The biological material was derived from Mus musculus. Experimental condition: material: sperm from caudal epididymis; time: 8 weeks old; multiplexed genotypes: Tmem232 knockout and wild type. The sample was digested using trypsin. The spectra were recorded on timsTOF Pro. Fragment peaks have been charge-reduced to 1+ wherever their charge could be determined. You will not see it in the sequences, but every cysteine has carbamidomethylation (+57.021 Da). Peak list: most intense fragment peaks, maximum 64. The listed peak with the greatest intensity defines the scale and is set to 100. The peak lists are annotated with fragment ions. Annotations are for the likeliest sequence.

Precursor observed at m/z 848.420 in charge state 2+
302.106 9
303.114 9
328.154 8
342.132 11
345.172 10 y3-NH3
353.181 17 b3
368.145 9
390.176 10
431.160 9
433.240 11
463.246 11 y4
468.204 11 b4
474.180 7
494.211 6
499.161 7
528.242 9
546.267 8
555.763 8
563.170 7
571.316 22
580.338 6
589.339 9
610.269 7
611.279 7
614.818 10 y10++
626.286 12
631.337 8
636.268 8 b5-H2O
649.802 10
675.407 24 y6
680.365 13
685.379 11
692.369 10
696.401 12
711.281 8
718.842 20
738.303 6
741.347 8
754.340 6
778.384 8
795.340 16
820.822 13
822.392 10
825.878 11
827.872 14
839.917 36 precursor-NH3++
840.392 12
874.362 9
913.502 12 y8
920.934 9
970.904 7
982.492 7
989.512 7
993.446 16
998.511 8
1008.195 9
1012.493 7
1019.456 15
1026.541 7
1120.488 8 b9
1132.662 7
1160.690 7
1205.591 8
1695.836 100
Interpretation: (pyro)-QIQDWETHVLTQSK (prob. 0.90)
Modifications: cyclisation to pyroglutamate on the N-terminus; Molecular formula: C75H114N20O25; Theoretical neutral mass: 1694.8264 Da; Intensity explained: 19%; Bond coverage: 6 of 13; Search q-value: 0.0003; Protein match: Outer dynein arm-docking complex subunit 1 (Odad1, Q3UX62); Location: 84-97; Protein's organism: Mus musculus; Precursor neutral mass: 1694.825 Da